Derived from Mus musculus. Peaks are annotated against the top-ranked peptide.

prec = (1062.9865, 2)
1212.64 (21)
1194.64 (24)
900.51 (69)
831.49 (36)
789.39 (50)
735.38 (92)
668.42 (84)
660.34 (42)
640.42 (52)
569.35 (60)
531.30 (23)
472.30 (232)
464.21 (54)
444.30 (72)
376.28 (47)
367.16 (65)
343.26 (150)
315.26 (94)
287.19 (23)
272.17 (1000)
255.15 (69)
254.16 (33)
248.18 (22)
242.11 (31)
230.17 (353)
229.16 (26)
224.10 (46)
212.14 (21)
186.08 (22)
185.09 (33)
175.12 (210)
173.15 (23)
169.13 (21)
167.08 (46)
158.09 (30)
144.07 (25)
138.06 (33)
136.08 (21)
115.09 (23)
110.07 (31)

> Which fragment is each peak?
136.08  Imm-Y
158.09  y1-NH3+
175.12  y1+
230.17  whole tag
254.16  y2-H2O+
255.15  y2-NH3+
272.17  y2+
315.26  a1+
343.26  b1+
367.16  internal PPGD
444.30  a2+
464.21  internal PPPGD
472.30  b2+
569.35  b3+
640.42  a4+
668.42  b4+
735.38  y7+
831.49  b5+
900.51  b6-H3PO4+

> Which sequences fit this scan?
[+229.1629]-LEPVYS[+79.9663]PAGS[+79.9663]PPPGDPR
Probability: 0.99